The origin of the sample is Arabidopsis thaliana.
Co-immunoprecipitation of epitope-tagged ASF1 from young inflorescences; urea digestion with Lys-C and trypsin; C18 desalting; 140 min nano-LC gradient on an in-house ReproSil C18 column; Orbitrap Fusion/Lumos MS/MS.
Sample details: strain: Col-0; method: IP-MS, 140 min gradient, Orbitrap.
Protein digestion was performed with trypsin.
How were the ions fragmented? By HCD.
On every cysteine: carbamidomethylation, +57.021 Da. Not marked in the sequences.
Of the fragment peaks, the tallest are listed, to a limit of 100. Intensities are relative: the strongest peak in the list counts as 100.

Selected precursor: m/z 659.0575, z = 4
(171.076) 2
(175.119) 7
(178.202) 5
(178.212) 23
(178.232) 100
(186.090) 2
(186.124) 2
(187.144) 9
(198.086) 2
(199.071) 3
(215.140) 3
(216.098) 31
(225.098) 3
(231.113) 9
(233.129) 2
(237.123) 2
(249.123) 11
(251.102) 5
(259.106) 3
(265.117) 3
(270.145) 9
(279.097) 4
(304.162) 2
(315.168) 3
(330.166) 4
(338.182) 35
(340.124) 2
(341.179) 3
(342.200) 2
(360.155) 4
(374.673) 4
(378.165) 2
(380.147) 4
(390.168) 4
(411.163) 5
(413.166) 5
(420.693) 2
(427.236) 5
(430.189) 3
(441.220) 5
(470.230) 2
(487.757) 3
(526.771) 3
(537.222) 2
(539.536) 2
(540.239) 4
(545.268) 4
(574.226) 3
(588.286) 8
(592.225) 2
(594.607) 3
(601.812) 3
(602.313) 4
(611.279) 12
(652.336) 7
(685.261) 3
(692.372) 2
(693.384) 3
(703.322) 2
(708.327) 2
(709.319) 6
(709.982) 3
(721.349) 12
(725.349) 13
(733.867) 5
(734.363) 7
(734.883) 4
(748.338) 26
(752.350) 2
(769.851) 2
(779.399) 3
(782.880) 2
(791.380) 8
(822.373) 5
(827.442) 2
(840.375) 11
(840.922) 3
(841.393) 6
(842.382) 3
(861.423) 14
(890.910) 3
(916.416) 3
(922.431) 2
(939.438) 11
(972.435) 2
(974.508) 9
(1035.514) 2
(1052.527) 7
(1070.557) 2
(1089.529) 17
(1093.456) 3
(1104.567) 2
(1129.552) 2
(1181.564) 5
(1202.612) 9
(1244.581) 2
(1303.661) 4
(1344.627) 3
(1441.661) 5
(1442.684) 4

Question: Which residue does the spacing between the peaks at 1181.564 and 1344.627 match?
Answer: The separation is 163.063, consistent with tyrosine (Y) at residue mass 163.063.

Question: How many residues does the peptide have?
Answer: A total of 21 residues.

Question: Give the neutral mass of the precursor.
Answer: 2632.201 Da, which is the difference m/z − 1.00728 multiplied by 4.

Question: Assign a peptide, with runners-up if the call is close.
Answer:
- EFTLQAYHSDPYEIVDHFHER (near certain)

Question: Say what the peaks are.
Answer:
175.119  y1
249.123  a2
259.106  b2-H2O
304.162  y2
340.124  int HSD
342.200  int EIV
360.155  b3-H2O
378.165  b3
390.168  int PYE
420.693  y6++
441.220  y3
470.230  y7++
526.771  y8++
537.222  int DHFH
588.286  y4
602.313  int PYEIV
708.327  y5-NH3
721.349  y11++
725.349  y5
769.851  y12-H2O++
822.373  y13++
840.375  y6
890.910  y14++
922.431  y7-NH3
939.438  y7
972.435  y15++
1035.514  y8-NH3
1052.527  y8
1181.564  y9
1344.627  y10
1441.661  y11

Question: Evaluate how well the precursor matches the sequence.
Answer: We calculate m/z 659.0568, so the error is +1.0 ppm.

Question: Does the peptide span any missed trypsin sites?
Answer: No.

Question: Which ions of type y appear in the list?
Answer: y1, y2, y3, y4, y5, y6, y7, y8, y9, y10, y11, y13, y14 and y15.